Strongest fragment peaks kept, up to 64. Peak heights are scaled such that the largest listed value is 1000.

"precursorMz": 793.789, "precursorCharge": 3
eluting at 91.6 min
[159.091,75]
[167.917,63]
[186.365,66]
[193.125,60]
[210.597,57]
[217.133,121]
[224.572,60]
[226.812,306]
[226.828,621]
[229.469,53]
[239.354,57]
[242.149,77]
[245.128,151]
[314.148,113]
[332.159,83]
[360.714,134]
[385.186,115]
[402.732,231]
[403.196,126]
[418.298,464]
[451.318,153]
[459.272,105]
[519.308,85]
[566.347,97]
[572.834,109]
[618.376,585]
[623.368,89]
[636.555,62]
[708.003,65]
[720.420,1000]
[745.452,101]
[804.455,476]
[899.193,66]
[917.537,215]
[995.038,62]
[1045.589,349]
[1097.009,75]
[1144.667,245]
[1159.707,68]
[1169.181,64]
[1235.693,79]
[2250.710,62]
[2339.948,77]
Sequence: [+304.2071]-DVVWLQVPFSALPGDK[+304.2071], very strong, 99%
Modified residues: a TMTpro tag on the N-terminus and a TMTpro tag on K16
Calculated monoisotopic mass: 2378.3495 Da
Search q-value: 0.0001
Observed mass: 2378.345 Da
Fragment matches: imm W 159.091, int. PF-CO 217.133, int. LQ 242.149, int. PF 245.128, int. PFS-H2O 314.148, int. PFS 332.159, y4^2+ 360.714, int. PFSA 403.196, y1 451.318, b2 519.308, y2 566.347, b3 618.376, y3 623.368, y4 720.420, b4 804.455, b5 917.537, b6 1045.589, b7 1144.667, y9 1235.693

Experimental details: Digest: trypsin. Acquisition was done on Orbitrap Fusion Lumos.